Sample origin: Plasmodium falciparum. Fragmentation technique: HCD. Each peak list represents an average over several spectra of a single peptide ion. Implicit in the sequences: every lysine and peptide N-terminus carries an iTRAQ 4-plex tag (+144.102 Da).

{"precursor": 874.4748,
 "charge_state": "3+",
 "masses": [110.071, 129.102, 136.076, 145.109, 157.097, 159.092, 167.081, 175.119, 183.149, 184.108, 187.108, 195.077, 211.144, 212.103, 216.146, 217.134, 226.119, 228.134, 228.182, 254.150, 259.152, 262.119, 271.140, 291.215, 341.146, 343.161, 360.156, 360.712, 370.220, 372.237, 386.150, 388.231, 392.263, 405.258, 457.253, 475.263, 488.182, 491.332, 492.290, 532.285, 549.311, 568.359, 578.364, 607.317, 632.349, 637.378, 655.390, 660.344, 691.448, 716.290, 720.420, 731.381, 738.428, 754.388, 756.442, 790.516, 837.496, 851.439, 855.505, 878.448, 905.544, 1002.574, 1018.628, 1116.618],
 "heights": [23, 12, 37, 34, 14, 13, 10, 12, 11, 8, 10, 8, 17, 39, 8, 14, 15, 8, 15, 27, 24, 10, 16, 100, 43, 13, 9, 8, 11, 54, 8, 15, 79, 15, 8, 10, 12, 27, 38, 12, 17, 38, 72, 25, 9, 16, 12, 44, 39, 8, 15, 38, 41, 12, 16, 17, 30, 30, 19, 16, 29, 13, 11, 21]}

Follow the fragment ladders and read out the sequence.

With a charge of 3+, the precursor at m/z 874.4748 amounts to 2620.403 Da as a neutral molecule.

y ladder as read from the C-terminus, with water plus a proton (19.018) as the base:
y1 291.215: +272.197 = K(+144.10)
y2 392.263: +101.048 = T
y3 491.332: +99.069 = V
y4 578.364: +87.032 = S
y5 691.448: +113.084 = L/I
y6 790.516: +99.068 = V
y7 905.544: +115.028 = D
y8 1018.628: +113.084 = L/I
Intact peptide (MH+) less the final y ion: 1602.78 = a stretch that the mass alone does not identify

b-ion ladder, read starting at the N-terminus, from a single proton (1.007):
b1 259.152: +258.145 = N with the terminal +144.10
b2 372.237: +113.085 = L/I
b4 568.359: +196.122 = possibly P + V (order not shown)
b5 655.390: +87.031 = S
b6 756.442: +101.052 = T
b7 855.505: +99.063 = V
b8 1002.574: +147.069 = F
b9 1116.618: +114.044 = N

Across the two ladders, b 1116.618 to the complement of y 1018.628: 487.17 = a stretch that the mass alone does not identify

What the steps support is NL[196.122 Da]STVFN[487.17 Da]LDVLSVTK; they leave the rest open. Mass does not tell L from I, so L stands for either.

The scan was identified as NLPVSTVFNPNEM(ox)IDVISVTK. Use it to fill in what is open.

The gap of 196.122 is PV, calculated 196.121.
The gap of 487.17 is PNEM(ox), calculated 487.174.
The whole peptide comes to 2620.403 Da, against 2620.403 measured.

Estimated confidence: firm
Labelled peaks: tag ion = 145.109 | int(LP-CO) = 183.149 | int(NP-CO) = 184.108 | int(VS) = 187.108 | int(LP) = 211.144 | int(NP) = 212.103 | b1 = 259.152 | int(FN) = 262.119 | y1 = 291.215 | int(PNE) = 341.146 | b2 = 372.237 | y2 = 392.263 | int(PNEM(ox)) = 488.182 | y3 = 491.332 | b4 = 568.359 | y4 = 578.364 | b5-H2O = 637.378 | b5 = 655.390 | y5 = 691.448 | int(PNEM(ox)ID) = 716.290 | b6-H2O = 738.428 | b6 = 756.442 | y6 = 790.516 | b7-H2O = 837.496 | b7 = 855.505 | y7 = 905.544 | b8 = 1002.574 | y8 = 1018.628 | b9 = 1116.618